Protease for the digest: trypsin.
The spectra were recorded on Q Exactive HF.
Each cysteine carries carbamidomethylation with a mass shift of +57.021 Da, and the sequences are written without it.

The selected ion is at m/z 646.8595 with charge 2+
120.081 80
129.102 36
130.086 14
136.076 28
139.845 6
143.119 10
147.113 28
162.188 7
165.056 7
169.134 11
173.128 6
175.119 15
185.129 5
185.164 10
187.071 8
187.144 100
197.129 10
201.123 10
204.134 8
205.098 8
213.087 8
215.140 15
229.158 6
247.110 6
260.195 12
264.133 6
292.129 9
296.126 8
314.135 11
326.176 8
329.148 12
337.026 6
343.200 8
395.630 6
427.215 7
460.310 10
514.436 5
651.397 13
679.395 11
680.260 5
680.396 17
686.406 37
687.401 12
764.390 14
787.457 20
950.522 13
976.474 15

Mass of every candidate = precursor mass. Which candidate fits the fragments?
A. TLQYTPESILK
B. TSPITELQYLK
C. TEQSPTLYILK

A, namely TLQYTPESILK.

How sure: 0.99
Interpreted peaks: 187.14 (a2), 686.41 (y6), 129.10 (y1-H2O), 147.11 (y1), 136.08 (imm. Y), 787.46 (y7), 215.14 (b2), 130.09 (y1-NH3), 950.52 (y8), 260.20 (y2), 314.14 (PES internal), 460.31 (y4), 201.12 (SI internal), 197.13 (b2-H2O), 292.13 (QY internal), 343.20 (b3), 326.18 (b3-NH3), 296.13 (PES-H2O internal), 427.22 (PESI internal), 264.13 (QY-CO internal), 173.13 (SI-CO internal)